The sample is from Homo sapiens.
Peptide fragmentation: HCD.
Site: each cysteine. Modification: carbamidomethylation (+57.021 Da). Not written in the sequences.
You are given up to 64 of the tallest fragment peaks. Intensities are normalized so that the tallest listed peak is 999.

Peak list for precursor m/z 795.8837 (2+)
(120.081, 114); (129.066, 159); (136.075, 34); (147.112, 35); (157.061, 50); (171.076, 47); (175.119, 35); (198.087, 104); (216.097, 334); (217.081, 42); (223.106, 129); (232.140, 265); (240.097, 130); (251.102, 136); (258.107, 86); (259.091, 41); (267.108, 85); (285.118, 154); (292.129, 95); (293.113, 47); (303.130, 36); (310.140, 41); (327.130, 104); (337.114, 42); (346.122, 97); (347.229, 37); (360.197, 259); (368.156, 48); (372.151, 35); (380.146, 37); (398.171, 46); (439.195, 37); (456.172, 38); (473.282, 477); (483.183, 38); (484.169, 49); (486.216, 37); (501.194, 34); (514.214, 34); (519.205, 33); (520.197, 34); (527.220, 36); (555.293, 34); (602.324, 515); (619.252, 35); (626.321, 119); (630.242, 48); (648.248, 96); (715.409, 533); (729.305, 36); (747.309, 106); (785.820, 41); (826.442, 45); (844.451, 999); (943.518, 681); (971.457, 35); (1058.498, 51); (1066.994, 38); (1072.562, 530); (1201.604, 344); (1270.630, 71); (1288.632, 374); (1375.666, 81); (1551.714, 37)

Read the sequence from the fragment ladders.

With a charge of 2+, the precursor at m/z 795.8837 amounts to 1589.753 Da as a neutral molecule.

y fragments, read from the C-terminus, starting with one water and one proton (19.018):
y1 175.119: +156.101 = R
y2 232.140: +57.021 = G
y3 360.197: +128.057 = Q
y4 473.282: +113.085 = L/I
y5 602.324: +129.042 = E
y6 715.409: +113.085 = L/I
y7 844.451: +129.042 = E
y8 943.518: +99.067 = V
y9 1072.562: +129.044 = E
y10 1201.604: +129.042 = E
y11 1288.632: +87.028 = S
y12 1375.666: +87.034 = S
Beyond the last y ion, up to the whole peptide (MH+): 215.09 = a gap, perhaps N + T, or Q + S

Series: b; read from: N-terminus; start: a proton (1.007):
b(n) 129.066: +128.059 = a gap, perhaps Q, or A + G
b(n) 216.097: +87.031 = S
b(n) 303.130: +87.033 = S
b(n) 519.205: +216.075 = a gap, perhaps D + T, or E + S
b(n) 648.248: +129.043 = E
b(n) 747.309: +99.061 = V

What the steps support is (128.059 Da)SSSEEVELELQGR; they leave the rest open. L stands for leucine or isoleucine, which have the same mass.

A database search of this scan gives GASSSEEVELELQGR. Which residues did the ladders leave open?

128.059 = GA (calculated 128.059)
Total: 1589.753 Da calculated, 1589.753 Da from the precursor.

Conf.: 99%
Peak annotations: y7 844.45 | y8 943.52 | y6 715.41 | y9 1072.56 | y5 602.32 | y4 473.28 | y11 1288.63 | y10 1201.60 | b3 216.10 | y2 232.14 | y3 360.20 | b2 129.07 | b4-H2O 285.12 | b8 747.31 | b3-H2O 198.09 | int(SEE) 346.12 | b7 648.25 | y12 1375.67 | y11-H2O 1270.63 | b7-H2O 630.24 | y7-H2O 826.44 | int(SE) 217.08 | int(EE) 259.09 | b4 303.13 | b8-H2O 729.31 | b5-H2O 372.15 | y1 175.12 | b6-H2O 501.19 | b6 519.21